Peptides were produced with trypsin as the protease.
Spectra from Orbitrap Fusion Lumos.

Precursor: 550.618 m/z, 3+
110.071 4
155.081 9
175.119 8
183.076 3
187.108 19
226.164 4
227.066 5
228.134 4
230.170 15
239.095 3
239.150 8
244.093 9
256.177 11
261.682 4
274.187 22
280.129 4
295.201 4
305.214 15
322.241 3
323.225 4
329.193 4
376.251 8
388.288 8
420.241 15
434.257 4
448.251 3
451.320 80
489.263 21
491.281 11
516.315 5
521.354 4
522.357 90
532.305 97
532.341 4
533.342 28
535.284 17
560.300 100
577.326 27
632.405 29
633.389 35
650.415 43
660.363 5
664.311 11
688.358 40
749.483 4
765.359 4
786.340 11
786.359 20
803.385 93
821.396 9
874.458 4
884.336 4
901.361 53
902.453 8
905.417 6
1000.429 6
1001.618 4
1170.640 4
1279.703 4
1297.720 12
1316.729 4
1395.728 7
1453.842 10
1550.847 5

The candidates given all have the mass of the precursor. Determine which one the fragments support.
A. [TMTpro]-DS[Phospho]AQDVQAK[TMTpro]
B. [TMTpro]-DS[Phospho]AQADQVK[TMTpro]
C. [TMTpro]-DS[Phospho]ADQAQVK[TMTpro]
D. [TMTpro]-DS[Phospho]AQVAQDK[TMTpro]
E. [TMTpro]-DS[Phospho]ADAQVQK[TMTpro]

A, namely [TMTpro]-DS[Phospho]AQDVQAK[TMTpro]. Matched b and y ions by option: 11 for A, 5 for B, 6 for C, 5 for D and 4 for E.

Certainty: near certain
Peak assignments: y1 451.320; y1²⁺ 226.164; y2 522.357; y2²⁺ 261.682; y3 650.415; y4 749.483; y7²⁺ 532.305; b1 420.241; b4 786.340; b5 901.361; b6 1000.429; y3-H2O 632.405; y3-NH3 633.389; b2-H3PO4 489.263; b3-H3PO4 560.300; b4-H3PO4 688.358; b5-H3PO4 803.385; b5-NH3 884.336; b6-H3PO4 902.453; int. VQ 228.134; int. QD 244.093; cleaved tag 305.214